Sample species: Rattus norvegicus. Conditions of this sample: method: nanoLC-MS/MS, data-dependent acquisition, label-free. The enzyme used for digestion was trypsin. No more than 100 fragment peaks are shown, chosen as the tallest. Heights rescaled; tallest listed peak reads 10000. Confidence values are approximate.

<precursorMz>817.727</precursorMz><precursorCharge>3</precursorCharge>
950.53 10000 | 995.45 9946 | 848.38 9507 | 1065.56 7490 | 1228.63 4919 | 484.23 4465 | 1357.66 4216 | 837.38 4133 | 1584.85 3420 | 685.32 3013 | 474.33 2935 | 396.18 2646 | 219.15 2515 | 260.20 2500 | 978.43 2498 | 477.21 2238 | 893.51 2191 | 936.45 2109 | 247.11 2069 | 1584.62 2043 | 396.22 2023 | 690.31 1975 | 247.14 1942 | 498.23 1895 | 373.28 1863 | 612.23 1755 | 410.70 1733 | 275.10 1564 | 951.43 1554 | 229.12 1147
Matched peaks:
- 260.20: y2 +LK
- 373.28: y3 +I
- 474.33: y4 +T
- 893.51: y8
- 950.53: y9 +G
- 1065.56: y10 +D
- 1228.63: y11 +Y
- 1357.66: y12 +E
- 685.32: b6
- 848.38: b7 +Y
- 995.45: b8 +F
- 498.23: b8^2
- 978.43: b8-NH3
- 219.15: int. FV-CO
- 229.12: int. VE
- 247.14: int. FV
- 690.31: int. PKDGEY
Proposed sequence: (+57.02)-TPKDGEYFVEYDGGNTFTILK
Assignment confidence: outside chance, 35%
Other possibilities: TPKD(+57.02)GEYFVEYDGGNTFTILK - outside chance, 15%; TPK(+57.02)DGEYFVEYDGGNTFTILK - outside chance, 10%; TPKDGE(+57.02)YFVEYDGGNTFTILK - outside chance, 10%; something else - outside chance, 30%
The doubt is over which residue is modified.